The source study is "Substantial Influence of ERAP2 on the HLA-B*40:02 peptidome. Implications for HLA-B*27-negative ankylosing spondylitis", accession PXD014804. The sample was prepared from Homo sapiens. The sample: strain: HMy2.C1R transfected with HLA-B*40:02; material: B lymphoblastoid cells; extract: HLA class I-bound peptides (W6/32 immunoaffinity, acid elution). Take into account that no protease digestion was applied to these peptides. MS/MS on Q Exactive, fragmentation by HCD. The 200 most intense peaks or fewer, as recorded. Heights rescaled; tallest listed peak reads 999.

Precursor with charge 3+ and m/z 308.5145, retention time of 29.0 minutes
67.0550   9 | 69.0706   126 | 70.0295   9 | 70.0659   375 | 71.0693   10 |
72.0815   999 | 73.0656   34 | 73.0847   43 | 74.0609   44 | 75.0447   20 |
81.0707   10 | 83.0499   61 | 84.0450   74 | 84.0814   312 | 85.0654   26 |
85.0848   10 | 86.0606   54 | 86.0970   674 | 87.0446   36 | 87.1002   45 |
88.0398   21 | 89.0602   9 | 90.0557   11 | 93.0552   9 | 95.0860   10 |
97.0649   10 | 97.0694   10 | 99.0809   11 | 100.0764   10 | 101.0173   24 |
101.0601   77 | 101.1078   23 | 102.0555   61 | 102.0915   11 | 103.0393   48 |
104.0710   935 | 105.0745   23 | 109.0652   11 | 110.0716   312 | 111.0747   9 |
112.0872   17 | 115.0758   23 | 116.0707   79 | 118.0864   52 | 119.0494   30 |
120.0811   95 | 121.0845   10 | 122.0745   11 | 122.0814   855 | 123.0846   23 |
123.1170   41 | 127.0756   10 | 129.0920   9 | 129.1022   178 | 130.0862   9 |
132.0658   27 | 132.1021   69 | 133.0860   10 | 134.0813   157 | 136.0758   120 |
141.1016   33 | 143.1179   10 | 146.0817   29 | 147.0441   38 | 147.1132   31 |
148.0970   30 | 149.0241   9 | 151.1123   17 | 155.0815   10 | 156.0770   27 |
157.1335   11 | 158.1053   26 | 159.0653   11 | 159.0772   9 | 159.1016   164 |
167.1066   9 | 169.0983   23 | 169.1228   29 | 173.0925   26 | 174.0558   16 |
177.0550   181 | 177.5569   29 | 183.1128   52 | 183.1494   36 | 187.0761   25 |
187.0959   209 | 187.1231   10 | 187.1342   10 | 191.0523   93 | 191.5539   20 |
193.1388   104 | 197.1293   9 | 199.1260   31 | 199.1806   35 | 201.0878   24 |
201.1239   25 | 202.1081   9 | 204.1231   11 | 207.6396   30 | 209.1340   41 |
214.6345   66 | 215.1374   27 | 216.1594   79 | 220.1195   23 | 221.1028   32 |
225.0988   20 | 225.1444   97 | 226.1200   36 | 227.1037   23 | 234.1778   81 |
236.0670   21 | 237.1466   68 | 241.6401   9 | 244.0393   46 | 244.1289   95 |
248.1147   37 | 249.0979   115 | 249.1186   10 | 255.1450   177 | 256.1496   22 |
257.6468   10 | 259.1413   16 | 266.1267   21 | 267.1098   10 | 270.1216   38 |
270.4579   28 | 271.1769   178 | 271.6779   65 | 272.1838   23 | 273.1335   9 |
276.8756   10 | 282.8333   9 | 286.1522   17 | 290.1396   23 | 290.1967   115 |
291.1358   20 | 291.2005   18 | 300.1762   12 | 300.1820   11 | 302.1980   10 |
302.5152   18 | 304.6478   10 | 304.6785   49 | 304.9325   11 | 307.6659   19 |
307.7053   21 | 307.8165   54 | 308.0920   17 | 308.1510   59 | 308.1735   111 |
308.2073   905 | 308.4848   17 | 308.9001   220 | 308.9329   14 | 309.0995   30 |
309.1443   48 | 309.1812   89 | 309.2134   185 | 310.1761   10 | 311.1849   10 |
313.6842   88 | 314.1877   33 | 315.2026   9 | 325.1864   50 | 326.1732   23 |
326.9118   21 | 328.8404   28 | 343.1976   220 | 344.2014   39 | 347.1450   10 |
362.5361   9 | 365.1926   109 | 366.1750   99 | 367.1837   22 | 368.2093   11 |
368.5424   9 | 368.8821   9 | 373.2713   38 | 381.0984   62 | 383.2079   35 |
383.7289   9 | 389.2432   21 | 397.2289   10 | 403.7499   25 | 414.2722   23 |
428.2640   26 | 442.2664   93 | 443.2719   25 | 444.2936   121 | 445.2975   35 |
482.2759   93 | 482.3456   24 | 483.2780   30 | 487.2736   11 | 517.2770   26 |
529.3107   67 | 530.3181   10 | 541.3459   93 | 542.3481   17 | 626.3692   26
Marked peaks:
| m/z | ion |
|---|---|
| 72.0815 | V immonium |
| 110.0716 | H immonium |
| 84.0814 | K-NH3 immonium |
| 343.1976 | b3 |
| 255.1450 | y2 |
| 365.1926 | y3-H2O |
| 366.1750 | y3-NH3 |
| 244.1289 | b2 |
| 482.2759 | y4 |
| 442.2664 | b4 |
| 84.0450 | Q-NH3 immonium |
| 118.0864 | y1 |
| 325.1864 | b3-H2O |
| 73.0847 | V immonium isotope |
| 344.2014 | b3 isotope |
| 226.1200 | b2-H2O |
| 383.2079 | y3 |
| 483.2780 | y4 isotope |
| 443.2719 | b4 isotope |
| 227.1037 | b2-NH3 |
| 414.2722 | a4 |
| 101.1078 | a1 |
| 326.1732 | b3-NH3 |
| 256.1496 | y2 isotope |
| 88.0398 | D immonium |
| 302.5152 | parent-H2O+++ |
| 100.0764 | y1-H2O |
| 85.0848 | K-NH3 immonium isotope |
| 241.6401 | y4++ |
| 315.2026 | a3 |
| 111.0747 | H immonium isotope |
Sequences that fit:
* KDVVVQHV 0.99
Mods: none
Theoretical neutral mass: 922.5236 Da
Precursor mass error: -2.1 ppm
Bond coverage: 6 of 7
Protein match: Sorting and assembly machinery component 50 homolog (SAMM50, Q9Y512)
Protein's organism: Homo sapiens
Observed mass: 922.522 Da
Order taken from the database: K1-D2